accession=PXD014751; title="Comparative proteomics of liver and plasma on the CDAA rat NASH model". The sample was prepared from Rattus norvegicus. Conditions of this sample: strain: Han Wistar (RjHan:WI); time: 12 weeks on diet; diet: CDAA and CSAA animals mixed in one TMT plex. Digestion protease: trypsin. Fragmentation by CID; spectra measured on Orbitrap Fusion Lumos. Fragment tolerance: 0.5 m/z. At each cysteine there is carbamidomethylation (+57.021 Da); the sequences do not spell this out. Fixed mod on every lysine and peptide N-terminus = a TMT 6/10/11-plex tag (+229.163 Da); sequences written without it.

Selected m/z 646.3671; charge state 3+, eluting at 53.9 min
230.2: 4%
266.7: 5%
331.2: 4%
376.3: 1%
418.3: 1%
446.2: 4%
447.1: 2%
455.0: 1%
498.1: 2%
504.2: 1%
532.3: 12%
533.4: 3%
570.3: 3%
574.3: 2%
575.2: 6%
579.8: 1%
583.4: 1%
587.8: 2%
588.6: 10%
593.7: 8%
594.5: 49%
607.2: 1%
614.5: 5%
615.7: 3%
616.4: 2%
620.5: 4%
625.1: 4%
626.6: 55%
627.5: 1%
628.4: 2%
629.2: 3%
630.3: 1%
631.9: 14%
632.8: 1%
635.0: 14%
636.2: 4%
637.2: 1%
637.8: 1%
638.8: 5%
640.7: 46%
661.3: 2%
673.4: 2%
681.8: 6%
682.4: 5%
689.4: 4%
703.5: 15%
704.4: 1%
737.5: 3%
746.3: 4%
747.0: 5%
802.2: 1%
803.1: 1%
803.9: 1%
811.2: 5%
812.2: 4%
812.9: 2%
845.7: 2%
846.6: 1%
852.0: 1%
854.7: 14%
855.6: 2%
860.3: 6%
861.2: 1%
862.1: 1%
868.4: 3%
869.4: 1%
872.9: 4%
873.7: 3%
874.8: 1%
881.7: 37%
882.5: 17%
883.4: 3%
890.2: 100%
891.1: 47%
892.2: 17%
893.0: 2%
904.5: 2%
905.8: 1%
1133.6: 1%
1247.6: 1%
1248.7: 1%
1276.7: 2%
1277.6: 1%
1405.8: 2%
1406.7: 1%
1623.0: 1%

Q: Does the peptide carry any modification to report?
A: No, none to report.

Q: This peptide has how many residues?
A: 10 residues long.

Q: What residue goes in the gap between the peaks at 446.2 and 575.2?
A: Spacing 129.0 -> glutamate (E), residue mass 129.0.

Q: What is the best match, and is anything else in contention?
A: SEENTKEEKR, probability 99%

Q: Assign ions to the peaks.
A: 640.7 = parent-H2O³⁺; 881.7 = b9²⁺; 703.5 = b8²⁺; 532.3 = y2; 588.6 = b9³⁺; 575.2 = b3; 681.8 = y7²⁺; 266.7 = y2²⁺; 811.2 = y9²⁺; 638.8 = b7²⁺; 746.3 = y8²⁺; 625.1 = y6²⁺; 331.2 = y3²⁺; 446.2 = b2; 689.4 = b4; 737.5 = y8-H2O²⁺; 533.4 = y2 13C; 1405.8 = b8; 447.1 = b2 13C; 1406.7 = b8 13C